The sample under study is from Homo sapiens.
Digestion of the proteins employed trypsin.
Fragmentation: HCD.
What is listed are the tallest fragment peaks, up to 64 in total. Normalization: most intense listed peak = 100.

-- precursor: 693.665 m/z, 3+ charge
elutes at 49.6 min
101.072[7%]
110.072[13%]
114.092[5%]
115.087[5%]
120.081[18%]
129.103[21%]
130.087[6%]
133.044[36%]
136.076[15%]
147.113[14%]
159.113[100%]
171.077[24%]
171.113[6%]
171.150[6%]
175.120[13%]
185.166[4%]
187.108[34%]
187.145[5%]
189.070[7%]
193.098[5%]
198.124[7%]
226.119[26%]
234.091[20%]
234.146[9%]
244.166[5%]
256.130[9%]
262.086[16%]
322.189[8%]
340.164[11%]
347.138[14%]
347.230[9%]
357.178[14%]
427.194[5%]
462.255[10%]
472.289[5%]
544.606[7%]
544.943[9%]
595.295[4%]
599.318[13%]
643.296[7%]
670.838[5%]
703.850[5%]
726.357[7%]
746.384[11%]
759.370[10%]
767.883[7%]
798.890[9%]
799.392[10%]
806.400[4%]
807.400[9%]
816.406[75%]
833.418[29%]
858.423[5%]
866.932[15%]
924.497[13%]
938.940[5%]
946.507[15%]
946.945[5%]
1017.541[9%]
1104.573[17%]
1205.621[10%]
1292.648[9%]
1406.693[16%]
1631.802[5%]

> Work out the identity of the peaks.
y1 at 147.113; y2 at 234.146; y3 at 347.230; y4 at 462.255; y5 at 599.318; y6 at 746.384; y7 at 833.418; y8 at 946.507; y9 at 1017.541; y10 at 1104.573; y11 at 1205.621; y12 at 1292.648; y13 at 1406.693; y13(2+) at 703.850; y14(2+) at 767.883; y15 at 1631.802; y15(2+) at 816.406; y16(2+) at 866.932; y17(2+) at 946.945; b2 at 187.108; b3 at 347.138; y1-H2O at 129.103; y1-NH3 at 130.087; y14-NH3(2+) at 759.370; y15-H2O(2+) at 807.400; y16-NH3(2+) at 858.423; a2 at 159.113; internal PQ-CO at 198.124; internal PQ at 226.119; internal C[Carbamidomethyl]T-CO at 234.091; internal C[Carbamidomethyl]T at 262.086; internal PQN at 340.164; internal PQNS at 427.194; imm(Q) at 101.072; imm(H) at 110.072; imm(F) at 120.081; imm(C(cam)) at 133.044

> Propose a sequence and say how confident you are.
SVC[Carbamidomethyl]TPQNSTSALSFHDLSK
Probability: 99%

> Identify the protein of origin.
Bridge-like lipid transfer protein family member 1 (BLTP1, Q2LD37), residues 2528 to 2546.

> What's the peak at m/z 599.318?
Peak m/z 599.318 -> y5: the last 5 residues (HDLSK), charge 1+.

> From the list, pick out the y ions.
y1, y2, y3, y4, y5, y6, y7, y8, y9, y10, y11, y12, y13, y14, y15, y16 and y17.